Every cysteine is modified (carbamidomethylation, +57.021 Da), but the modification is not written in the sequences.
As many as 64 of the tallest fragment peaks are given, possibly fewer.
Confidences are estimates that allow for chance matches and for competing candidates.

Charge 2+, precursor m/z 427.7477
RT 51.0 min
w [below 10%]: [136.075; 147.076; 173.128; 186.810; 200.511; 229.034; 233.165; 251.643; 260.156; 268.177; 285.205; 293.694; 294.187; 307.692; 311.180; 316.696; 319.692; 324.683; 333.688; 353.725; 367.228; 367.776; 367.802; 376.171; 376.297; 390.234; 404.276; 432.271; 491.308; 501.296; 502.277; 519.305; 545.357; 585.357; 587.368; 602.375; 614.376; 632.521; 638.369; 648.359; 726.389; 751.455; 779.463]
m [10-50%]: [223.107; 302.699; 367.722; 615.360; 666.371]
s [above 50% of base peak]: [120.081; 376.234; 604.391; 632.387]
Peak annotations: 120.081 (Imm-F), 223.107 (y(2)), 251.643 (b(4)-NH3^2), 260.156 (b(4)^2), 268.177 (b(2)-NH3), 285.205 (b(2)), 307.692 (b(5)-H2O^2), 316.696 (b(5)^2), 390.234 (b(6)^2), 404.276 (a(3)), 432.271 (b(3)), 491.308 (a(4)), 501.296 (b(4)-H2O), 502.277 (b(4)-NH3), 519.305 (b(4)), 604.391 (a(5)), 614.376 (b(5)-H2O), 615.360 (b(5)-NH3), 632.387 (b(5)), 726.389 (y(6)), 779.463 (b(6))
Putative peptide: KRFSLFG
Reliability: 99%
Modified residues: none
Precursor error: -0.2 ppm
Bonds covered: 6 of 6
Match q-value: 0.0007
From protein: Spectrin beta chain, non-erythrocytic 1 (SPTBN1, Q01082)
Precursor neutral mass: 853.481 Da
Order not fixed by the main ion series: none

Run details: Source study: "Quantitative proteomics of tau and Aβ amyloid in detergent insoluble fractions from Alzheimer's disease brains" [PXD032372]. The sample is from Homo sapiens. Conditions of this sample: material: frontal cortex; clinical group: Alzheimer's disease. Proteins were cut into peptides with Lys-N. Acquired on Orbitrap Eclipse with HCD.